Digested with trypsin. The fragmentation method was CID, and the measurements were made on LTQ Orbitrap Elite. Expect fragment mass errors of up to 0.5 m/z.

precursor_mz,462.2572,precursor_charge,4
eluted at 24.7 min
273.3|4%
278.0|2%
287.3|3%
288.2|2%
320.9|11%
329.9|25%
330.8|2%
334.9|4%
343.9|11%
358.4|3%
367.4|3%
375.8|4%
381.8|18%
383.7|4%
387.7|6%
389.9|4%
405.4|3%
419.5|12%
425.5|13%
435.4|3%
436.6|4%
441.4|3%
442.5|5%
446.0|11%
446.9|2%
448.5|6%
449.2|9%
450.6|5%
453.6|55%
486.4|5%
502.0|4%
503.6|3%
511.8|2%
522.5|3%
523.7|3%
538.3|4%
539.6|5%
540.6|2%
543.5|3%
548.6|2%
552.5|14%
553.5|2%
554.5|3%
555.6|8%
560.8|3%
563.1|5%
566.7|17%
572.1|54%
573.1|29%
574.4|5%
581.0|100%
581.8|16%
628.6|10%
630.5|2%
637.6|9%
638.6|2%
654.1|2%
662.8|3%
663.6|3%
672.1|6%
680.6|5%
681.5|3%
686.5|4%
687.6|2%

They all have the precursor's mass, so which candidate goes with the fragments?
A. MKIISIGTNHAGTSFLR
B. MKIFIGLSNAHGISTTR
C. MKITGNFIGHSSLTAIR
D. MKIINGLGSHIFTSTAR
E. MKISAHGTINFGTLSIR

Candidate A. For the b and y ions, the match counts are 22 for A, 7 for B, 11 for C, 4 for D and 5 for E.

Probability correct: 0.99
Annotation:
b6^2+: 343.9
y12^3+: 425.5
b4: 486.4
y10^2+: 552.5
y11^2+: 581.0
y12-H2O^2+: 628.6
y12^2+: 637.6
b6: 686.5
b6 isotope: 687.6